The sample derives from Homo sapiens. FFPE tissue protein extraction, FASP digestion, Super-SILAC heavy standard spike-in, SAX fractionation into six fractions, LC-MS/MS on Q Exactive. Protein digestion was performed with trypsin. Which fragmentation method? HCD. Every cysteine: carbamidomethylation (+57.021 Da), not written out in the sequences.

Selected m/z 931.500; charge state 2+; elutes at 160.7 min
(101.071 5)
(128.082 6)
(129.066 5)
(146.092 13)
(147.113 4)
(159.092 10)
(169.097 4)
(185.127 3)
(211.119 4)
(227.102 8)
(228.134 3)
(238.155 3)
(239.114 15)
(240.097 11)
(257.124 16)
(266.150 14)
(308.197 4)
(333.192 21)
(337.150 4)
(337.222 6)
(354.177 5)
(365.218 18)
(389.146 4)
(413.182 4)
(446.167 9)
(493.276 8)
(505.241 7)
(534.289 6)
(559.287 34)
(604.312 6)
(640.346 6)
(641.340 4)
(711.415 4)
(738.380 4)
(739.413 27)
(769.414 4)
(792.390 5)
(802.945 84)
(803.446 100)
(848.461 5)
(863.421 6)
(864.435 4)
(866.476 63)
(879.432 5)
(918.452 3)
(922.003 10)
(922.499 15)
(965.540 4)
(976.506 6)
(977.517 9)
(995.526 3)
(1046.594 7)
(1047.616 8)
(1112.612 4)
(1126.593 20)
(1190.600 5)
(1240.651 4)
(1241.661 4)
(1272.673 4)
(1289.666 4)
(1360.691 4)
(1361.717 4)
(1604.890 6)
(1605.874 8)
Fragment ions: 147.113 y1 +K, 333.192 y2 +W, 559.287 y4 +PE, 866.476 y7 +PPL, 965.540 y8 +V, 1112.612 y9 +F, 1604.890 y14, 802.945 y14 2+, 257.124 b2 +QQ, 354.177 b3 +P, 995.526 b9, 848.461 y7-H2O, 239.114 b2-H2O, 240.097 b2-NH3, 337.150 b3-NH3, 505.241 b5-NH3, 604.312 b6-NH3, 879.432 b8-NH3, 977.517 b9-H2O, 101.071 a1, 922.003 prec-H2O 2+, 169.097 int(PA), 227.102 int(PE), 228.134 int(VQ), 266.150 int(PPA), 308.197 int(PPL), 365.218 int(PPAV), 413.182 int(PEW), 493.276 int(PPAVQ), 534.289 int(PPLPE), 640.346 int(PPAVQF), 159.092 imm(W), 803.446 y14 2+ 13C, 922.499 prec-H2O 2+ 13C
Candidate sequences:
- QQPPAVQFVPPLPEWK at M+1 (fairly confident, 90%)
Modifications: none
Molecular formula: C90H133N21O22
Theoretical neutral mass: 1859.9934 Da
Cleavages seen: 8 of 15
From protein: Lysine-specific histone demethylase 1A (KDM1A, O60341)
Species: Homo sapiens
Stretches of unproven order: P4-Q7, P10-L12, P13-E14